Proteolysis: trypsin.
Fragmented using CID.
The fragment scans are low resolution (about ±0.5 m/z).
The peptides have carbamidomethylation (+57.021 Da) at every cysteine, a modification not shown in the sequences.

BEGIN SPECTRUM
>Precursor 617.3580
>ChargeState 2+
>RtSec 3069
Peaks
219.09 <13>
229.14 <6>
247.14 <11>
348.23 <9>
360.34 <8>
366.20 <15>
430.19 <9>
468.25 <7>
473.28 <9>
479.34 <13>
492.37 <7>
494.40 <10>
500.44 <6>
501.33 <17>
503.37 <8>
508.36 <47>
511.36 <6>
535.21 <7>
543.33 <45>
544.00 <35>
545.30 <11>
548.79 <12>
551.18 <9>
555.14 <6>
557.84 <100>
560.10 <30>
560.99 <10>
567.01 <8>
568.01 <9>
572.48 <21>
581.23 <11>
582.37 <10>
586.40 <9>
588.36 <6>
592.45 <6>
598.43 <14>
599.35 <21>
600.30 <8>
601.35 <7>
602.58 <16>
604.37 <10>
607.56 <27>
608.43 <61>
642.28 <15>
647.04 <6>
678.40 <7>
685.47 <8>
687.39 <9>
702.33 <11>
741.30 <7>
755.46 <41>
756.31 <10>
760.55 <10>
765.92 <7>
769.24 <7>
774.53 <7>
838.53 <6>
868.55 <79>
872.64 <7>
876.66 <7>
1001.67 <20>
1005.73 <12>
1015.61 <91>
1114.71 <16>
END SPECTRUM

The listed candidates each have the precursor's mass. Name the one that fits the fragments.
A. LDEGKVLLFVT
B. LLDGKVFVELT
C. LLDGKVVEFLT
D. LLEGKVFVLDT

A - LDEGKVLLFVT.

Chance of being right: 99%
Interpreted peaks:
mz,ion
219.09,y2
366.20,y3
479.34,y4
592.45,y5
876.66,y8
1005.73,y9
503.37,y9^2
229.14,b2
543.33,b5
642.28,b6
755.46,b7
868.55,b8
1015.61,b9
508.36,b9^2
1114.71,b10
557.84,b10^2
348.23,y3-H2O
608.43,p-H2O^2
756.31,b7 13C